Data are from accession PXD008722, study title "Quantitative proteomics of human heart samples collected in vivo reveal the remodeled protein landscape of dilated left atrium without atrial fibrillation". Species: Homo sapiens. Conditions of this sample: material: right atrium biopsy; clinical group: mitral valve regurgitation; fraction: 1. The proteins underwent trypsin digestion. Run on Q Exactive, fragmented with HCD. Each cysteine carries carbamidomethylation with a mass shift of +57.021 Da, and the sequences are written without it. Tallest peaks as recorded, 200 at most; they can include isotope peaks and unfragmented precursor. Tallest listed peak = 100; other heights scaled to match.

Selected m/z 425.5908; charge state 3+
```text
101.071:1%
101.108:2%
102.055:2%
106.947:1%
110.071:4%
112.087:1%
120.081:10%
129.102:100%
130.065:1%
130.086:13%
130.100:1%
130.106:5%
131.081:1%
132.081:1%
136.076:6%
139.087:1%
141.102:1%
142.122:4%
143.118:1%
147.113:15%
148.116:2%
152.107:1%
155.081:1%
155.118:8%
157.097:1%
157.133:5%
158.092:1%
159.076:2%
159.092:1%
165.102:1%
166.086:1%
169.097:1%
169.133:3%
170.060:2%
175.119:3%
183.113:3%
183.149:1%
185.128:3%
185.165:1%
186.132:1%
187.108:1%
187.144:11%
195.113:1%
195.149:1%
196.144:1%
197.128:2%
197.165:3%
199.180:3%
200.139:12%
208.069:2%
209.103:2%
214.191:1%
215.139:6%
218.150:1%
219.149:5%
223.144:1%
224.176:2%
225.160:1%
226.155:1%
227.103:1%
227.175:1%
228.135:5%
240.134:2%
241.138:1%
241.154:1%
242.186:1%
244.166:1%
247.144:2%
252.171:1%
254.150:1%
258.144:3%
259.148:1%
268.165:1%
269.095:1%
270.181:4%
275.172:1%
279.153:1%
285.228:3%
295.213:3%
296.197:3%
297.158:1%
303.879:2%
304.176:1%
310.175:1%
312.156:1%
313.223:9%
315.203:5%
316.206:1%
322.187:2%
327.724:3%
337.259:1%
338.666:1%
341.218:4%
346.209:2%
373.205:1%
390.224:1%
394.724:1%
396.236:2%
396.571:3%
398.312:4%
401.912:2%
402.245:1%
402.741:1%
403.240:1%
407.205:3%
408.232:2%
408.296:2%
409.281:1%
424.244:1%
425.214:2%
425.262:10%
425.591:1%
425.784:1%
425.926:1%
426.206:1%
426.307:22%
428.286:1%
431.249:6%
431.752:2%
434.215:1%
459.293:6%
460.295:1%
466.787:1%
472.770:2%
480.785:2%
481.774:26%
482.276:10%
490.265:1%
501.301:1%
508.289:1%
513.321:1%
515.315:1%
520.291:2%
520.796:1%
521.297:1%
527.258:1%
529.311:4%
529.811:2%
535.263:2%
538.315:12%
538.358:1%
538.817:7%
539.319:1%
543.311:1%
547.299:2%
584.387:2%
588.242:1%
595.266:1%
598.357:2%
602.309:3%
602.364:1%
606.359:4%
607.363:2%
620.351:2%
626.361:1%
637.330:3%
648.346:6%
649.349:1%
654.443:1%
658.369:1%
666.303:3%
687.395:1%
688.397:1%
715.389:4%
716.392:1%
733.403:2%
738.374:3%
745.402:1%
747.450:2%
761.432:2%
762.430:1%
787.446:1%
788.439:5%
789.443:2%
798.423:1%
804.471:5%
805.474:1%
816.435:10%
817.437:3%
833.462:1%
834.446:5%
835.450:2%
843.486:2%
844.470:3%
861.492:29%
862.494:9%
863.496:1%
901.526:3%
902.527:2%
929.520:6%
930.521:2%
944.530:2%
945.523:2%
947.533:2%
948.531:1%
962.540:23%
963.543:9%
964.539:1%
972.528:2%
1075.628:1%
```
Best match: AKITGGYRLPAK [99%]
Mods: none
Theoretical neutral mass: 1273.7507 Da
Error: -0.1 ppm
Backbone bonds with an ion: 11 of 11
Source protein: ADP-ribose glycohydrolase MACROD1 (MACROD1, Q9BQ69)
Protein's organism: Homo sapiens
Peak identities: 101.11 [imm. K]; 112.09 [imm. R-NH3]; 129.10 [y1-H2O]; 130.09 [y1-NH3]; 136.08 [imm. Y]; 147.11 [y1]; 148.12 [y1 iso1]; 183.11 [b2-NH3]; 200.14 [b2]; 218.15 [y2]; 285.23 [a3]; 295.21 [b3-H2O]; 296.20 [b3-NH3]; 313.22 [b3]; 315.20 [y3]; 316.21 [y3 iso1]; 401.91 [y11^3]; 402.25 [y11^3 iso1]; 402.74 [y7^2]; 403.24 [y7^2 iso1]; 425.59 [precursor^3]; 425.93 [precursor^3 iso1]; 428.29 [y4]; 431.25 [y8^2]; 431.75 [y8^2 iso1]; 434.22 [GGYR internal]; 472.77 [y9-H2O^2]; 480.79 [b9^2]; 481.77 [y9^2]; 482.28 [y9^2 iso1]; 529.31 [b10^2]; 529.81 [b10^2 iso1]; 538.32 [y10^2]; 538.82 [y10^2 iso1]; 539.32 [y10^2 iso2]; 584.39 [y5]; 602.36 [y11^2]; 747.45 [y6]; 787.45 [y7-NH3]; 804.47 [y7]; 805.47 [y7 iso1]; 844.47 [y8-NH3]; 861.49 [y8]; 862.49 [y8 iso1]; 863.50 [y8 iso2]; 944.53 [y9-H2O]; 962.54 [y9]; 963.54 [y9 iso1]; 964.54 [y9 iso2]; 1075.63 [y10]